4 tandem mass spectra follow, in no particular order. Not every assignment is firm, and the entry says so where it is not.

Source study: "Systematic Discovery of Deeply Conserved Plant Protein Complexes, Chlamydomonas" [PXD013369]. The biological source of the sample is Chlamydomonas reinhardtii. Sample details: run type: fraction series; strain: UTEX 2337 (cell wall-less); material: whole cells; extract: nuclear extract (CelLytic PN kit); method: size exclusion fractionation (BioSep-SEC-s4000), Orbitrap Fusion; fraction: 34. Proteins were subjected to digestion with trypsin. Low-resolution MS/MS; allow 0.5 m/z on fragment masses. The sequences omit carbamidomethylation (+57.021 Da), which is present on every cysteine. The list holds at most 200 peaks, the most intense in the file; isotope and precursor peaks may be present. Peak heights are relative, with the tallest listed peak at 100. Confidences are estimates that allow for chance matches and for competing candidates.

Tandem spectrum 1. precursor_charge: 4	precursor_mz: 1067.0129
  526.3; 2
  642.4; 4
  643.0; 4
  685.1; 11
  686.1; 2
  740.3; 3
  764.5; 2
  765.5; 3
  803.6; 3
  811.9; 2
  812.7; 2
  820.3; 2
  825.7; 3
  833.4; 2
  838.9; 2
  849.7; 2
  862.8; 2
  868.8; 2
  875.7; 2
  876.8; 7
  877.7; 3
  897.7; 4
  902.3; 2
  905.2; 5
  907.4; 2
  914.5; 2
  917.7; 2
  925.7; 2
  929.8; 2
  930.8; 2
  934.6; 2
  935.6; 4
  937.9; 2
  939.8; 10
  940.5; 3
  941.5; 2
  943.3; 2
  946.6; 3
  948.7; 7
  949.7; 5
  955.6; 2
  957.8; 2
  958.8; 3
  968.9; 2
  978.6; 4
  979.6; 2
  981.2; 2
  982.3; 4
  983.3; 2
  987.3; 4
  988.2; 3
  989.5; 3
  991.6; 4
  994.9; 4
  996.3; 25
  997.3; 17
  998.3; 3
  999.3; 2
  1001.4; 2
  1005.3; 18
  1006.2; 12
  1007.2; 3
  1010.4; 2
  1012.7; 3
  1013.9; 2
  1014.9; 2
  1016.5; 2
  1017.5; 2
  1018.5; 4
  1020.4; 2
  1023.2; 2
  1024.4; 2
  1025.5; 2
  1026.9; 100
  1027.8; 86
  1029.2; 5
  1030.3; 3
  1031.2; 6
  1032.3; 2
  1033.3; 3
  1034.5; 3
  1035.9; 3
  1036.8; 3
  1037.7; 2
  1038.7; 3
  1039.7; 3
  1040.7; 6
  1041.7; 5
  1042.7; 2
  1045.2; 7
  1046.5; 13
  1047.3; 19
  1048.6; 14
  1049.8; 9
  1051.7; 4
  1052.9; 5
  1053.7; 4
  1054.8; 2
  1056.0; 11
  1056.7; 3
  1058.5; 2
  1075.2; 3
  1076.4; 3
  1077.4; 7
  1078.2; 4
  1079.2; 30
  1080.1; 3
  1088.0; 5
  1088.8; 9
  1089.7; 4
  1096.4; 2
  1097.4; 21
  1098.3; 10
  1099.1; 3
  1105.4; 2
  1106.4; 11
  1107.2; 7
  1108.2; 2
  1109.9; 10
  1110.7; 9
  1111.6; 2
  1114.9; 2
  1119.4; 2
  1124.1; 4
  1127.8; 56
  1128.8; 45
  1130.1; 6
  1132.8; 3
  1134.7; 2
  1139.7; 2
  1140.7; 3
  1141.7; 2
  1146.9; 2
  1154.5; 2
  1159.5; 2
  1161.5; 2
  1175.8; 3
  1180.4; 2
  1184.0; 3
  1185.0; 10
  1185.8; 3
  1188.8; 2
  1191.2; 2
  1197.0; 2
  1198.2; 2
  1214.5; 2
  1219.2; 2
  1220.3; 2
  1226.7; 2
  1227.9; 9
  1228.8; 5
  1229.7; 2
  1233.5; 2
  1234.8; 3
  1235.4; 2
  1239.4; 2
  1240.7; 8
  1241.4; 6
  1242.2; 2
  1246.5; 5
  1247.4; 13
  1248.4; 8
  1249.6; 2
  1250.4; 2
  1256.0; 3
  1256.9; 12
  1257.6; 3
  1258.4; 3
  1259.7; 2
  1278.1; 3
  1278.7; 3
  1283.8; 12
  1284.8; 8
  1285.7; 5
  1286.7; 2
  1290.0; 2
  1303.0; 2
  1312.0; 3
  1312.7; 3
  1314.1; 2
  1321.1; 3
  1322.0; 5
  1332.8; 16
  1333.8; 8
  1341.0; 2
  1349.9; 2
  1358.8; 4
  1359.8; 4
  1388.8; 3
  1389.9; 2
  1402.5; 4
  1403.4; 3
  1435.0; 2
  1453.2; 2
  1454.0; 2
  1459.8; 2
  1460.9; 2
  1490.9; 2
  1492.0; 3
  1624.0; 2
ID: LGELLPSDRDYVTYEGSLTTPPCSEGLLWHVM[+15.9949]TQPQR picked at isotope +3
Reliability: 50%
Other possibilities: LGELLPSDRDYVTYEGSLTTPPCSEGLLWHVM[+15.9949]TQPQ[+0.9840]R picked at isotope +2, probability 10%; LGELLPSDRDYVTYEGSLTTPPCSEGLLWHVM[+15.9949]TQ[+0.9840]PQR picked at isotope +2, probability 10%
Peak labels for the leading candidate: b5+ (526.3), b18++ (1005.3), y17++ (1026.9), b19-H2O++ (1046.5), b19++ (1056.0), b20-H2O++ or b20-NH3++ (1097.4), b20++ (1106.4), y19++ (1127.8), y30+++ (1185.0), y21++ (1227.9), y22-H2O++ (1247.4), b11+ (1259.7)

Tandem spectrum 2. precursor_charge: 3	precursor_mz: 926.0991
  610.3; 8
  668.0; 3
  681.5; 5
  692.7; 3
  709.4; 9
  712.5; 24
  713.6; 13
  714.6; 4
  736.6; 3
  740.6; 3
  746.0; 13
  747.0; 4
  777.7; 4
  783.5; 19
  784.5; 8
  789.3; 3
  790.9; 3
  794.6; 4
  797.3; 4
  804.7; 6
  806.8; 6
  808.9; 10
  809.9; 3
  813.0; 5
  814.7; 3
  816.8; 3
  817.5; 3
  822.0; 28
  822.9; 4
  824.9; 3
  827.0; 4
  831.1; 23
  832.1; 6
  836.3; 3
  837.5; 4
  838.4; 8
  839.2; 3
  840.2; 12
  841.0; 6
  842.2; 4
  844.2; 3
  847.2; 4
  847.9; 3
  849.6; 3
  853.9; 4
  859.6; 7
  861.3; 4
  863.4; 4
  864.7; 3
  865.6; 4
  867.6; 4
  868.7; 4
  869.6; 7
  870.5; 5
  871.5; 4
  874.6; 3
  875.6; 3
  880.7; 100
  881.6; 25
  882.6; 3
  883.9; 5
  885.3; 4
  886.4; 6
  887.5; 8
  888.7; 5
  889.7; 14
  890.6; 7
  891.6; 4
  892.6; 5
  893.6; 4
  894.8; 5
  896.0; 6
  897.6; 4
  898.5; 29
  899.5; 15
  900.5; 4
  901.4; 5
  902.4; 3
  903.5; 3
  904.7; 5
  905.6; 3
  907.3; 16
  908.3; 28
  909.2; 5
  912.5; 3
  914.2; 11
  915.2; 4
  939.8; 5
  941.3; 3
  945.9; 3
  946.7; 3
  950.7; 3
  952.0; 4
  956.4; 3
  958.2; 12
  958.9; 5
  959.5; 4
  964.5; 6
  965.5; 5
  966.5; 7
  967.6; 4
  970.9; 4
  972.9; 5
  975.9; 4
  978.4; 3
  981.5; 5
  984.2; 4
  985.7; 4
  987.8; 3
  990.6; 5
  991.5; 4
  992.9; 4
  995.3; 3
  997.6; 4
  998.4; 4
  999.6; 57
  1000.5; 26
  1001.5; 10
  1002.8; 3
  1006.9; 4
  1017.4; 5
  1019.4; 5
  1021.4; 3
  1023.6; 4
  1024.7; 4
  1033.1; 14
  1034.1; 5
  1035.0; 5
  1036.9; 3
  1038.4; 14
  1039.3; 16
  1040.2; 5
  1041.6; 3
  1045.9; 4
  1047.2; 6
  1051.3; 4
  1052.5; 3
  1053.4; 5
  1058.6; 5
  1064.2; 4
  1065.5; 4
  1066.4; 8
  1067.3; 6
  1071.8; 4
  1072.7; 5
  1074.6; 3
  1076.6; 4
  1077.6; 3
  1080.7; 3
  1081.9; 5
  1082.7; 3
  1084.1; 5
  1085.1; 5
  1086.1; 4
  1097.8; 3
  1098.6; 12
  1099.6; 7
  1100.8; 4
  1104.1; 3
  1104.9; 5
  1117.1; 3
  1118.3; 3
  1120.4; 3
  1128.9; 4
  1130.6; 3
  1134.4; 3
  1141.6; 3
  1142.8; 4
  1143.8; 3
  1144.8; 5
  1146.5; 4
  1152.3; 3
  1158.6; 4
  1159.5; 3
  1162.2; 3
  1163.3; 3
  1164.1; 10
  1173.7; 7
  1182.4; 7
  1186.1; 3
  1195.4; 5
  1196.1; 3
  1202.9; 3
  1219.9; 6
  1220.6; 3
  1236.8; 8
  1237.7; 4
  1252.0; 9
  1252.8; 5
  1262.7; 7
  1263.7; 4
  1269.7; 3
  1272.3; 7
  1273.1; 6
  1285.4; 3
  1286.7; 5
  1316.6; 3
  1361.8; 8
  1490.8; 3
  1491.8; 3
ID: GLN[+0.9840]GAPVVECTYVESTVTDAPYFASK
Reliability: 85%
Elemental formula: C123H186N28O43S
Mass error: -7.0 ppm
Explained intensity: 31%
Backbone bonds with an ion: 10 of 25
Peak labels: b7+ (610.3), b8+ (709.4), y6+ (712.5), y6+ 13C (713.6), b14++ (746.0), y7+ (783.5), y7+ 13C (784.5), b16++ (840.2), b17-H2O++ (880.7), b17++ (889.7), y8+ (898.5), y8+ 13C (899.5), y9+ (999.6), y9+ 13C (1000.5), b20++ (1033.1), y10+ (1098.6), b12+ (1262.7), b12+ 13C (1263.7), y12+ (1286.7), b13+ (1361.8), b14+ (1490.8), b14+ 13C (1491.8)

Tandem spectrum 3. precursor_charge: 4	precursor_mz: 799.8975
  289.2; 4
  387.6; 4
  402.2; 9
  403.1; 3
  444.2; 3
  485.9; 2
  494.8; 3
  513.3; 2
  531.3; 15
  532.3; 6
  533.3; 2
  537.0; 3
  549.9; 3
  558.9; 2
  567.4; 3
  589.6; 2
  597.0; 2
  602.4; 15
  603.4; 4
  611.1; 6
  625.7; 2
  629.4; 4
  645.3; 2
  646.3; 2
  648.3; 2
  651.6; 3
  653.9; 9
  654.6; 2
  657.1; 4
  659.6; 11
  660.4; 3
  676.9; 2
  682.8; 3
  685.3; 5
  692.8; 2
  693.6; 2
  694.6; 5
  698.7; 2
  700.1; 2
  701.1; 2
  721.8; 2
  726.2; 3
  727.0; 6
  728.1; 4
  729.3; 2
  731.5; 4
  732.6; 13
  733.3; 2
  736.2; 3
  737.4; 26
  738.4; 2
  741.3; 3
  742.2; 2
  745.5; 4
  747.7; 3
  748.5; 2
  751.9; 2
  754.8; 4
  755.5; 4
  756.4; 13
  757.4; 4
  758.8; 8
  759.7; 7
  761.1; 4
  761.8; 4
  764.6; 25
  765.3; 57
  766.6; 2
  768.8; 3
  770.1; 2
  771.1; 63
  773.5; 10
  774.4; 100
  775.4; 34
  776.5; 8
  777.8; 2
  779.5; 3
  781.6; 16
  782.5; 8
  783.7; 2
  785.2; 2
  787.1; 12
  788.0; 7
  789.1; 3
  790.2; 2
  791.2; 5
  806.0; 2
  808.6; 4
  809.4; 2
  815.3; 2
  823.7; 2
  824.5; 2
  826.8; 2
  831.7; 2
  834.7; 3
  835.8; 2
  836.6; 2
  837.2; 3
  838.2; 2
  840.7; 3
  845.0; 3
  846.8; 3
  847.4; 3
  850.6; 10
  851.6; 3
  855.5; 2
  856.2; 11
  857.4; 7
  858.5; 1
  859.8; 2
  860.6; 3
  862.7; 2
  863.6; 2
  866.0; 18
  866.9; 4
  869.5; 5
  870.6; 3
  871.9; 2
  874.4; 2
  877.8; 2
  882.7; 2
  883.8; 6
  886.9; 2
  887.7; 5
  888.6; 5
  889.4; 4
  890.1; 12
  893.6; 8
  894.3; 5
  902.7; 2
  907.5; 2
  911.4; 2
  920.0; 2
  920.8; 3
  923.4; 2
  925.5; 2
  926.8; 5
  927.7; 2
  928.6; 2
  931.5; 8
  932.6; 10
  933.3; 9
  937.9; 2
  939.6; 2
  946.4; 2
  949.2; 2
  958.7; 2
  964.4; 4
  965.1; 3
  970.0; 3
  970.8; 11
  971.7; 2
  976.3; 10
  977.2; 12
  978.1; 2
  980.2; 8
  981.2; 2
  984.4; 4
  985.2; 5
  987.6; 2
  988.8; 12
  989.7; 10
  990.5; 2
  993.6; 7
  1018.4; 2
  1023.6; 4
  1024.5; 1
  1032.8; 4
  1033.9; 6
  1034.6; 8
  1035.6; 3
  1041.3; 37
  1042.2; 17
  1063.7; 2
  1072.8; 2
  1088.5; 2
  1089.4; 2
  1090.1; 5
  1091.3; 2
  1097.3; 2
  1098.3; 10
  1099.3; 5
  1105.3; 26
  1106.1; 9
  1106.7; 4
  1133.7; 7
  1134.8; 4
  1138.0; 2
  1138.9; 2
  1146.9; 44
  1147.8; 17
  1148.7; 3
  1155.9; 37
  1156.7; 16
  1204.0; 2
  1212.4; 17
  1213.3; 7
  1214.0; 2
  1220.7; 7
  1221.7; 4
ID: SKGWGIVEFESPEEALHAIQTLN[+0.9840]GAELGGR
Reliability: 90%
Elemental formula: C141H218N38O47
Mass error: -7.1 ppm
Explained intensity: 39%
Backbone bonds with an ion: 11 of 29
Protein's organism: Chlamydomonas reinhardtii
Peak labels: y3+ (289.2), y4+ (402.2), y4+ 13C (403.1), y5+ (531.3), y5+ 13C (532.3), y6+ (602.4), y6+ 13C (603.4), b6+ (629.4), y7+ or b12++ (659.6), b20+++ (737.4), y8-H2O+ (756.4), b21+++ (771.1), y8+ (774.4), y8+ 13C (775.4), b8+ (857.4), b8+ 13C (858.5), b24+++ (866.0), b19++ (1041.3), b20++ (1105.3), b21-H2O++ (1146.9), b21++ (1155.9), b22++ (1212.4), b11+ (1220.7), b11+ 13C (1221.7)

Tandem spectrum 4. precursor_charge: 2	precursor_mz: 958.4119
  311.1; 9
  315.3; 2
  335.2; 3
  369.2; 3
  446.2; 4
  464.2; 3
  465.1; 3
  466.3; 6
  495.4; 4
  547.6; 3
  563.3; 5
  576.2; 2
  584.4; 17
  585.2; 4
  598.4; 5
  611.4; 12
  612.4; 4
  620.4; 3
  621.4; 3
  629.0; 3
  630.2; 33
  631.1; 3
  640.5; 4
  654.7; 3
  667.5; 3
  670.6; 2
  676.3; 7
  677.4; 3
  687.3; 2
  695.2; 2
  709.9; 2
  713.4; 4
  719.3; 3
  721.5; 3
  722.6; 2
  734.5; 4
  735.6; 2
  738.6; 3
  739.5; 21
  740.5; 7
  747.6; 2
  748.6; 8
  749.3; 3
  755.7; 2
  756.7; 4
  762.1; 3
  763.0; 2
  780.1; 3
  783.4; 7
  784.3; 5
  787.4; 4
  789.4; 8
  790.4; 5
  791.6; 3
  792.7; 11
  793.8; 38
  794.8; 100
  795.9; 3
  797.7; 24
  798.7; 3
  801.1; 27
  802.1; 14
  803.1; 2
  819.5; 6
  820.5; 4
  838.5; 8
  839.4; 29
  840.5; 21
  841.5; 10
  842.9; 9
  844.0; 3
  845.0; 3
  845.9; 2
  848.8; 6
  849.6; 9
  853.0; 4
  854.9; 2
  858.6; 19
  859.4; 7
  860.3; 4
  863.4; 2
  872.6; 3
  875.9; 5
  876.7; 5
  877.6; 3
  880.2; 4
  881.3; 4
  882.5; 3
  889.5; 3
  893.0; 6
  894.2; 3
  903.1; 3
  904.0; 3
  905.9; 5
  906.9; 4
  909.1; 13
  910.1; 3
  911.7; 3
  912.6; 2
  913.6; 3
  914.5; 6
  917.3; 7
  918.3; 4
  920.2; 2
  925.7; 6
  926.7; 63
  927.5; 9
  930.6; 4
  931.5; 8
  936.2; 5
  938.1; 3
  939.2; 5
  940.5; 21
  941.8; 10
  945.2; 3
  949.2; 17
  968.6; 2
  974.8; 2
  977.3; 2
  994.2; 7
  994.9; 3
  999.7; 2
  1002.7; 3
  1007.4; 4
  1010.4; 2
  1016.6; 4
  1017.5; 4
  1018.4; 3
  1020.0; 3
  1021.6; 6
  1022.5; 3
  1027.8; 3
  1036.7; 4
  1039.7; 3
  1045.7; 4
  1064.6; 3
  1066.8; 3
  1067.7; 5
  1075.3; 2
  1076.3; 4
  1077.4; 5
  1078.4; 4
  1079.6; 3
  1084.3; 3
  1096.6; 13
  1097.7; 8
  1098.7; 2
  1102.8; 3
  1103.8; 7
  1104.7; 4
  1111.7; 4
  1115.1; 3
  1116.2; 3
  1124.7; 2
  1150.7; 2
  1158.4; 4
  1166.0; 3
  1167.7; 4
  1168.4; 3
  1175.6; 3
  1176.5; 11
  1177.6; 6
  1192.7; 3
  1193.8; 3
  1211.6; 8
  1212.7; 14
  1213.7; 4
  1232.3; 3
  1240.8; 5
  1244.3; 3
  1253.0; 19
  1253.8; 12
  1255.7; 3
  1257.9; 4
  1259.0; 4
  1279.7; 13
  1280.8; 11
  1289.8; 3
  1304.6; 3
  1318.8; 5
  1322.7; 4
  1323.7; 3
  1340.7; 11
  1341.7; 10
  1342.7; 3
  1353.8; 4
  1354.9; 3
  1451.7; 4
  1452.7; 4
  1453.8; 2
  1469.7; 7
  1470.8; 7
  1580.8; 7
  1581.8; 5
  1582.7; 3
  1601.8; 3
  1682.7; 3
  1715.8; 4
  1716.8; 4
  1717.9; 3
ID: AQDMEEDEEVKFETSK picked at isotope +1
Reliability: 99%
Elemental formula: C79H123N19O34S
Explained intensity: 20%
Backbone bonds with an ion: 10 of 15
Protein's organism: Chlamydomonas reinhardtii
Peak labels: b3+ (315.3), y3+ (335.2), b4+ (446.2), y5+ (611.4), y5+ 13C (612.4), b6-NH3+ (687.3), y6-H2O+ (721.5), y6+ (739.5), y6+ 13C (740.5), y13++ (801.1), y7+ (838.5), y14-H2O++ (849.6), y14++ (858.6), parent-H2O++ (949.2), b9+ (1077.4), b9+ 13C (1078.4), y9+ (1096.6), y9+ 13C (1097.7), b10+ (1176.5), b10+ 13C (1177.6), y10+ (1211.6), b11+ (1304.6), y11+ (1340.7), y11+ 13C (1341.7), y12+ (1469.7), y12+ 13C (1470.8), b13+ (1580.8), b13+ 13C (1581.8), y14+ (1715.8), y14+ 13C (1716.8)